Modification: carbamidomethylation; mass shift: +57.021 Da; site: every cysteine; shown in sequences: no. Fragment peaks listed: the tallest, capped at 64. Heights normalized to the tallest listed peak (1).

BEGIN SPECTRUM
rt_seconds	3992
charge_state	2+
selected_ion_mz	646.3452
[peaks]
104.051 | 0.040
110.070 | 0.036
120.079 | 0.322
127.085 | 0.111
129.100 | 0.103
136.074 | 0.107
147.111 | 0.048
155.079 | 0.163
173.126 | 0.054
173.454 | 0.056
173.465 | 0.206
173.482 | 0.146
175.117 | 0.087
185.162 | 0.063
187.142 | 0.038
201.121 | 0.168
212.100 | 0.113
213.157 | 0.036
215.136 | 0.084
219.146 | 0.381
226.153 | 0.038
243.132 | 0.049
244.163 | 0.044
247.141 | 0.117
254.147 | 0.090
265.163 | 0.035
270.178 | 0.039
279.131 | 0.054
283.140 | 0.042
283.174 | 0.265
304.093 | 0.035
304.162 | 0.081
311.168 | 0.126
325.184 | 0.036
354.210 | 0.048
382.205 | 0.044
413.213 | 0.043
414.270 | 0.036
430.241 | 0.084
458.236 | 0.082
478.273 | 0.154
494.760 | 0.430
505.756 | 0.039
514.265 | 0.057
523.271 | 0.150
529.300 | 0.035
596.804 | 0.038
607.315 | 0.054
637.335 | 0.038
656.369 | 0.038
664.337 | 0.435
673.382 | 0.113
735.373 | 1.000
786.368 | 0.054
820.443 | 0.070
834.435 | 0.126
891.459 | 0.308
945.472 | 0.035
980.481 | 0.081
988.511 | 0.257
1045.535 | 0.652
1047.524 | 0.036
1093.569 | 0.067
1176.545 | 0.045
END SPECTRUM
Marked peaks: [(175.117, "y1 +R"), (478.273, "y4 +GVF"), (607.315, "y5 +E"), (664.337, "y6 +G"), (735.373, "y7 +A"), (834.435, "y8 +V"), (891.459, "y9 +G"), (988.511, "y10 +P"), (494.760, "y10 2+"), (1045.535, "y11 +G"), (523.271, "y11 2+"), (596.804, "y12 2+ +F"), (247.141, "b2 +VF"), (304.162, "b3 +G"), (458.236, "b5 +PG"), (514.265, "y11-H2O 2+"), (219.146, "a2"), (430.241, "a5"), (637.335, "p-H2O 2+"), (127.085, "internal GP-CO"), (155.079, "internal GP"), (212.100, "internal GPG"), (254.147, "internal PGV"), (311.168, "internal GPGV"), (325.184, "internal PGVA"), (382.205, "internal PGVAG"), (120.079, "immonium F")]
Peptide candidates:
- VFGPGVAGEGVFR: 99%
Mass error: +2.9 ppm
Bond coverage: 10 of 12
Source protein: Filamin-B (H4Q32_023159, A0ABQ8M7X5)
Location: 1182-1194

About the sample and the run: This sample is of Labeo rohita origin. Sample conditions: material: intestine tissue; treatment: vehicle (PBS injection); time: 48 hours post infection. Protein cleavage by trypsin. The instrument in this experiment was Orbitrap Fusion; ions were fragmented by HCD.